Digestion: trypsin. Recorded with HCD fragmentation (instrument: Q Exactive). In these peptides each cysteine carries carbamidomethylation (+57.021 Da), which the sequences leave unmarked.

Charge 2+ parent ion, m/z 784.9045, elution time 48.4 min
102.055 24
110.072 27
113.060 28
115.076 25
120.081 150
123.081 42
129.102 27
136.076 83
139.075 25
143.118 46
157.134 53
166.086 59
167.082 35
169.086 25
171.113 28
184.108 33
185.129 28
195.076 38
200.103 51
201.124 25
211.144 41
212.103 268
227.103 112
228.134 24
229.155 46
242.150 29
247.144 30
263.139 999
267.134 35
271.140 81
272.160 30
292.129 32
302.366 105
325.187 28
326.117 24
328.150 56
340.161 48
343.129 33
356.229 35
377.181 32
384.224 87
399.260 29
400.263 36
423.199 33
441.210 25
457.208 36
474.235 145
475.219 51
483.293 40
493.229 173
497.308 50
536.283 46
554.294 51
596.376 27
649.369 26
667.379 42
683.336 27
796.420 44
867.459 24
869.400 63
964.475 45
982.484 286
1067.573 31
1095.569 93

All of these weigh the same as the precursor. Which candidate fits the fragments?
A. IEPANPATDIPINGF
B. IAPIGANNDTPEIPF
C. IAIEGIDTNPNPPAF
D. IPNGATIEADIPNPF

Answer: D
b and y ions matched to peaks: 1 for A, 3 for B, 2 for C and 12 for D.

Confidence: 0.99
Assignments: 166.086 y1 +F, 263.139 y2 +P, 377.181 y3 +N, 474.235 y4 +P, 211.144 b2 +IP, 325.187 b3 +N, 554.294 b6 +GAT, 667.379 b7 +I, 796.420 b8 +E, 867.459 b9 +A, 982.484 b10 +D, 1095.569 b11 +I, 457.208 y4-NH3, 536.283 b6-H2O, 649.369 b7-H2O, 964.475 b10-H2O, 1067.573 a11, 184.108 internal-PN-CO, 212.103 internal-PN, 340.161 internal-PNGA, 441.210 internal-PNGAT, 102.055 Imm-E, 120.081 Imm-F